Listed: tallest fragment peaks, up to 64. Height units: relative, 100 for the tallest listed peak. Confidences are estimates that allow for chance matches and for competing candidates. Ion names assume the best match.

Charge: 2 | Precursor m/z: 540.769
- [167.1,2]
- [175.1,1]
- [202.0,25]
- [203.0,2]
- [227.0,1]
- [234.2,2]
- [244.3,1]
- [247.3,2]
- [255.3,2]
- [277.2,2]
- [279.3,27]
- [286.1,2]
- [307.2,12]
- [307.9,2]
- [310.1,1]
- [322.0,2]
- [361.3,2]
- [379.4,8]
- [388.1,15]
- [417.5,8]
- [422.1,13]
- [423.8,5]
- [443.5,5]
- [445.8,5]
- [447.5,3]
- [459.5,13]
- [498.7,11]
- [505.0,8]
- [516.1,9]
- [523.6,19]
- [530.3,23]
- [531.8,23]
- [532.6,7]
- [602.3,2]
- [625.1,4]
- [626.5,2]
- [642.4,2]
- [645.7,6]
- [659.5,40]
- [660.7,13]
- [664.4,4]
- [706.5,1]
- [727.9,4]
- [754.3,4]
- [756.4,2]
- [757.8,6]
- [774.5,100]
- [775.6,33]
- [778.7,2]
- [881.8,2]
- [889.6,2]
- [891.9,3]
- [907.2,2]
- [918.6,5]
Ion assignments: 175.1 y1+, 417.5 y3+, 530.3 y4+, 659.5 y5+, 774.5 y6+, 388.1 y6++, 459.5 y7++, 307.2 b2+, 422.1 b3+, 664.4 b5+, 279.3 a2+, 531.8 precursor-H2O++, 775.6 y6+ 13C
Assignment: YE(me)DEINKR
ID confidence: fairly high
Calculated mass: 1079.5247 Da; Explained intensity: 62%; Bond coverage: 6 of 7; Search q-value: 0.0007; Neutral mass: 1079.523 Da

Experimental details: The sample was taken from Homo sapiens. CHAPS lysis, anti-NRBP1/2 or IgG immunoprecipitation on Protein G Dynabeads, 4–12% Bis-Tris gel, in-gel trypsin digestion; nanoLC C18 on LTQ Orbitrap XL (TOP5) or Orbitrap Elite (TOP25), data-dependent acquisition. Conditions of this sample: strain: MCF-7; material: cells; extract: immunoprecipitate, in-gel trypsin digest. Enzyme: trypsin. Expect fragment mass errors of up to 0.5 m/z.